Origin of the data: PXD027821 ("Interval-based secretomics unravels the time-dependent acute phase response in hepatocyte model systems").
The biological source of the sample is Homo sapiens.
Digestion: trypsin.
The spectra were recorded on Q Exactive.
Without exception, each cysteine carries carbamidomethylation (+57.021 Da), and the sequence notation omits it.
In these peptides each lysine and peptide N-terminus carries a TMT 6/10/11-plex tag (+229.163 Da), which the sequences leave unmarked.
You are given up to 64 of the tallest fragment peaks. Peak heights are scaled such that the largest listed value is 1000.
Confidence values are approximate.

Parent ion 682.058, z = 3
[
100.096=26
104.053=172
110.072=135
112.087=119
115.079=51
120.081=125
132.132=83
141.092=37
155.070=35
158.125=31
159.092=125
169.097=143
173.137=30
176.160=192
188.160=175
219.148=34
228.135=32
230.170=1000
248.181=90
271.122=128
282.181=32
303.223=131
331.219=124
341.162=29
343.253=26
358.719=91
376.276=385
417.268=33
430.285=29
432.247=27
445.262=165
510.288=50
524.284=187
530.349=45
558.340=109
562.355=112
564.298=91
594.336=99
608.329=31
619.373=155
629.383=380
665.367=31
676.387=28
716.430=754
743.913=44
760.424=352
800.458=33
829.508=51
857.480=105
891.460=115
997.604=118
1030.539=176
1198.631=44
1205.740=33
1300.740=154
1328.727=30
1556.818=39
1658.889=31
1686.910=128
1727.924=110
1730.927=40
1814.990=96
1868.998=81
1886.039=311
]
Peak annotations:
376.276  y(1)
562.355  y(2)
619.373  y(3)
716.430  y(4)
358.719  y(4) 2+
829.508  y(5)
997.604  y(7)
743.913  y(11) 2+
800.458  y(12) 2+
857.480  y(13) 2+
331.219  b(1)
445.262  b(2)
558.340  b(3)
629.383  b(4)
760.424  b(5)
891.460  b(6)
524.284  b(7) 2+
608.329  b(9) 2+
1328.727  b(10)
1030.539  b(7)-NH3
564.298  b(8)-NH3 2+
1198.631  b(9)-NH3
303.223  a(1)
417.268  a(2)
530.349  a(3)
1300.740  a(10)
676.387  prec-NH3 3+
169.097  internal PA
228.135  internal NL
282.181  internal PAL
341.162  internal PGW
104.053  imm. M
112.087  imm. R-NH3
159.092  imm. W
230.170  intact tag
Candidate sequences:
1) TNLAMMRPALPGWK: secure, 99%
Modified residues: only the fixed ones; Molecular formula: C87[13C]8H156N22[15N]2O21S2; Calculated monoisotopic mass: 2043.1527 Da; Share of listed intensity explained: 71%; Backbone bonds with an ion: 12 of 13; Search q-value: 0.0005; Protein match: Phosphoenolpyruvate carboxykinase [GTP], mitochondrial (PCK2, Q16822); Location: 309-322; Observed mass: 2043.152 Da; Residues the ladder does not order: P8-A9